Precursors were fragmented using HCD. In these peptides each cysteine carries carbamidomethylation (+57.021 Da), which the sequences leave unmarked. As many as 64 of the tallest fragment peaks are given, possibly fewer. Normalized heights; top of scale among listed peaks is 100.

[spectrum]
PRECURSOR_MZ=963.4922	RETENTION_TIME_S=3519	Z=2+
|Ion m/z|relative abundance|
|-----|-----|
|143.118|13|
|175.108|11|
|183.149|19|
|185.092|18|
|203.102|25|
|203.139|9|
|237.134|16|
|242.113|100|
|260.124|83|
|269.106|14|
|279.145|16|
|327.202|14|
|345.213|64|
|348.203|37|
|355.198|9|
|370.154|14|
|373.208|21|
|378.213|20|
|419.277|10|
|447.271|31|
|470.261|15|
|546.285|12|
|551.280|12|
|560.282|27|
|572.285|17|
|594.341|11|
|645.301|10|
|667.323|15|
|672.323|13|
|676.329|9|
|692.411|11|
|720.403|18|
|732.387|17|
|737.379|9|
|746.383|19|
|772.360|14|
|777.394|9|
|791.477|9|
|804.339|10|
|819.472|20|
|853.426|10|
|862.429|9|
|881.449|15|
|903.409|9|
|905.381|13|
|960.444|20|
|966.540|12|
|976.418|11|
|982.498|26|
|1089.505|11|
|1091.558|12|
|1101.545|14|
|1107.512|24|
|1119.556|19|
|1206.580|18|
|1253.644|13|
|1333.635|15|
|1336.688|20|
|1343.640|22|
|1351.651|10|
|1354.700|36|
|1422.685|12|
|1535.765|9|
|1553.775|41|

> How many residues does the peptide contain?
Its length is 18 residues.

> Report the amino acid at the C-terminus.
Leucine or isoleucine (L/I)

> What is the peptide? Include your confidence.
TTGIPIHVFGTETHMTAI - 0.99

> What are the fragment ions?
175.108 (a2); 185.092 (b2-H2O); 203.102 (b2); 203.139 (y2); 237.134 (int HV); 242.113 (b3-H2O); 260.124 (b3); 269.106 (int HM); 345.213 (a4); 348.203 (int PIH); 355.198 (b4-H2O); 370.154 (int THM); 373.208 (b4); 447.271 (int PIHV); 470.261 (b5); 572.285 (y5); 594.341 (int PIHVF); 672.323 (y12 2+); 692.411 (a7); 720.403 (b7); 737.379 (b14-H2O 2+); 746.383 (b14 2+); 777.394 (y14 2+); 791.477 (a8); 819.472 (b8); 853.426 (b16-H2O 2+); 862.429 (b16 2+); 960.444 (y9); 966.540 (b9); 1089.505 (y10-H2O); 1107.512 (y10); 1206.580 (y11); 1253.644 (b12); 1336.688 (b13-H2O); 1343.640 (y12); 1354.700 (b13); 1535.765 (y14-H2O); 1553.775 (y14)